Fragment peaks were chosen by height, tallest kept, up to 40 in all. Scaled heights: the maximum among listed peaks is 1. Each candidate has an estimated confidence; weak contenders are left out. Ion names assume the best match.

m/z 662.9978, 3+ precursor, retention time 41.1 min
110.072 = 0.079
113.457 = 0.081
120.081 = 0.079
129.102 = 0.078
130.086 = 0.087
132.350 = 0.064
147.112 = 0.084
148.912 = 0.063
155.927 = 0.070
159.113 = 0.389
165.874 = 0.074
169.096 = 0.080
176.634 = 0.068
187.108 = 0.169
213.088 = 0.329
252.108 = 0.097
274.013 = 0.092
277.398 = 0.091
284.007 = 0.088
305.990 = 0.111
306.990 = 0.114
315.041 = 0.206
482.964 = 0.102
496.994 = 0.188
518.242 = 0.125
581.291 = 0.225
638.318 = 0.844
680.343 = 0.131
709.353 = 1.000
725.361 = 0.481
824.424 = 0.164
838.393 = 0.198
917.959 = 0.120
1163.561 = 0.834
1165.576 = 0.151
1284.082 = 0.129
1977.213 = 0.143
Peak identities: immonium H at 110.072, y1-H2O at 129.102, y1-NH3 at 130.086, y1 at 147.112, a2 at 159.113, b2-H2O at 169.096, b2 at 187.108, int. PD at 213.088, int. NH at 252.108, y5 at 581.291, y6 at 638.318, y7 at 709.353, b7 at 725.361, b8 at 824.424, y8 at 838.393, y11 at 1163.561
Peptide call: VSSSLNHVPDLEAGPSSYK 90%
PTMs: none
Chemical formula: C86H135N23O31
Monoisotopic mass: 1985.9694 Da
Matched intensity: 69%
Backbone bonds with an ion: 8 of 18
Protein's organism: Homo sapiens
Stretches of unproven order: V1-S2, S3-H7, P9-L11, P15-Y18

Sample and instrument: Species of origin: Homo sapiens. The method of fragmentation was HCD.